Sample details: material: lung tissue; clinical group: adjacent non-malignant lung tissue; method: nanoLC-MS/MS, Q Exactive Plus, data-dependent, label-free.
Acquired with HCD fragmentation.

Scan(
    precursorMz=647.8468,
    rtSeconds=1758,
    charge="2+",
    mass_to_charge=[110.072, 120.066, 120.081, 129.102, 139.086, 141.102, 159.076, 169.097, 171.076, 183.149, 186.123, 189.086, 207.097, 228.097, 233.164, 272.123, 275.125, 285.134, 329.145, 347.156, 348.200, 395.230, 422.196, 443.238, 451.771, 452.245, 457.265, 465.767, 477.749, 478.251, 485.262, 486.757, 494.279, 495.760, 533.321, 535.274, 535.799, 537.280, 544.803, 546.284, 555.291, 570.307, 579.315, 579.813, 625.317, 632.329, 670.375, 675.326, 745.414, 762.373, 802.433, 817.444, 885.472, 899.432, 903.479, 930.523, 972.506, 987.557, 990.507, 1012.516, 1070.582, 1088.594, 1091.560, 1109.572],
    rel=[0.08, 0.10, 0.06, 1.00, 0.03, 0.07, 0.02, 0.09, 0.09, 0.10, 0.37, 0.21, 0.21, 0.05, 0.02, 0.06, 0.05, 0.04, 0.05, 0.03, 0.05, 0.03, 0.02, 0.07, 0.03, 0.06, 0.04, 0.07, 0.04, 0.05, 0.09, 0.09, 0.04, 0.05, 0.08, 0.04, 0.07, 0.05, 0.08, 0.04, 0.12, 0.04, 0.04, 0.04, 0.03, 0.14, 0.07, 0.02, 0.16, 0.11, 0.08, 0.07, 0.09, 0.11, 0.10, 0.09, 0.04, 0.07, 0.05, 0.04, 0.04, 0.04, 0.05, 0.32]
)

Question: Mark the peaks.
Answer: 110.072 = imm H; 120.066 = y1; 120.081 = imm F; 159.076 = GT internal; 169.097 = b2-17; 186.123 = b2; 189.086 = y2-18; 207.097 = y2; 275.125 = HH internal; 285.134 = HF internal; 347.156 = y4-18; 348.200 = PIH internal; 465.767 = b8^2; 478.251 = y5; 485.262 = PIHH internal; 494.279 = b9^2; 533.321 = b5; 535.274 = IHHF internal; 535.799 = b10-18^2; 544.803 = b10^2; 546.284 = y10-18^2; 555.291 = y10^2; 579.315 = b11-18^2; 579.813 = b11-17^2; 625.317 = y6; 632.329 = PIHHF internal; 670.375 = b6; 745.414 = PIHHFL internal; 762.373 = y7; 817.444 = b7; 899.432 = y8; 930.523 = b8; 987.557 = b9; 1012.516 = y9; 1070.582 = b10-18; 1088.594 = b10; 1091.560 = y10-18; 1109.572 = y10

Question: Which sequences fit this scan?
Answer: GKPIHHFLGTST
Probability: 99%
Other possibilities: n/a

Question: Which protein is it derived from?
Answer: All-trans-retinol dehydrogenase [NAD(+)] ADH1B (ADH1B, P00325), residues 135 to 146.

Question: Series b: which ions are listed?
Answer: b2, b5, b6, b7, b8, b9 and b10.

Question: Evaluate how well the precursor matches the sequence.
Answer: Calculation gives m/z 647.8488, hence an error of -3.0 ppm.

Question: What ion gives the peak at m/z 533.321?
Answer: m/z: 533.321 | Ion: b5 | Description: the first 5 residues (GKPIH), charge 1+